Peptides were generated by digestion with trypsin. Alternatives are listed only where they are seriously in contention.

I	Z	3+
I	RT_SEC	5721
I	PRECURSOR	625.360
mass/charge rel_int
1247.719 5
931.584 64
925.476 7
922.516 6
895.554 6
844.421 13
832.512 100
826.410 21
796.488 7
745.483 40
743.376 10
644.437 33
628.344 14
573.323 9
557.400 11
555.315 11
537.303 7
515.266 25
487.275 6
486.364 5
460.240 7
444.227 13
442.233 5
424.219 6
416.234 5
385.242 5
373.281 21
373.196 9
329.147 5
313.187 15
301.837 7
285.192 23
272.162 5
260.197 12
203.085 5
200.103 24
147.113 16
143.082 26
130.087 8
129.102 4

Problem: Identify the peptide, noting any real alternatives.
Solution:
#1 AAGLMAIDTVVSTSAILIK	99%

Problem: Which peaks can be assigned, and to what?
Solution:
m/z 129.10: y1-H2O+
m/z 130.09: y1-NH3+
m/z 143.08: b2+
m/z 147.11: y1+
m/z 200.10: b3+
m/z 203.09: internal MA
m/z 260.20: y2+
m/z 272.16: internal SAI
m/z 285.19: a4+
m/z 313.19: b4+
m/z 373.28: y3+
m/z 385.24: internal SAIL
m/z 416.23: a5+
m/z 444.23: b5+
m/z 486.36: y4+
m/z 515.27: b6+
m/z 557.40: y5+
m/z 628.34: b7+
m/z 644.44: y6+
m/z 743.38: b8+
m/z 745.48: y7+
m/z 826.41: b9-H2O+
m/z 832.51: y8+
m/z 844.42: b9+
m/z 925.48: b10-H2O+
m/z 931.58: y9+

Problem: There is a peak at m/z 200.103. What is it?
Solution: The peak at m/z 200.103 is b3+: the first 3 residues (AAG), charge 1+.

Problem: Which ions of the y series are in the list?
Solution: y1, y2, y3, y4, y5, y6, y7, y8 and y9.

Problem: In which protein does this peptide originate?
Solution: ATP phosphoribosyltransferase (SMACR_02770, A0A8S8ZZE3), residues 218 to 236.